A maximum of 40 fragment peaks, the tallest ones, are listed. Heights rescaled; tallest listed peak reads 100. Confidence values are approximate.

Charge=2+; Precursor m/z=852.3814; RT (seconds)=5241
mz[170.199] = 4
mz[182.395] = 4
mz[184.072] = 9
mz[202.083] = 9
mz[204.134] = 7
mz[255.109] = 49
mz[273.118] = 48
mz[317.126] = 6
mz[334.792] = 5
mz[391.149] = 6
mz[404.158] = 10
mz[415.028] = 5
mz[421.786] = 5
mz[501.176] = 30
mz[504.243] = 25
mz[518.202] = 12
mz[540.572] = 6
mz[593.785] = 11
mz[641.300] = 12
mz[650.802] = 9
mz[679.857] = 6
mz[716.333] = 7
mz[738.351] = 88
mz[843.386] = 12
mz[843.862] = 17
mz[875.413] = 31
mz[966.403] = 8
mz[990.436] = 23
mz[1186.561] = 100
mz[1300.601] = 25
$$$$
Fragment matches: {"y2": 204.13, "y6": 504.24, "y7": 641.30, "y8": 738.35, "y9": 875.41, "y10": 990.44, "y12": 1186.56, "y12++": 593.79, "y13": 1300.60, "y13++": 650.80, "y14++": 716.33, "b2": 202.08, "b3": 273.12, "b4": 404.16, "b5": 518.20, "b9": 966.40, "b2-H2O": 184.07, "b3-H2O": 255.11, "b5-NH3": 501.18, "prec-H2O++": 843.39, "prec-NH3++": 843.86, "int. AMN": 317.13}
Proposed peptides: {"[+57.0215]-GSAMNPVDHPHGGGEGK": "70%"}

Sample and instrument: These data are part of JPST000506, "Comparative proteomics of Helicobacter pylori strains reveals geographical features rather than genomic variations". Sample conditions: organism: Helicobacter pylori. Proteolytic enzyme: trypsin.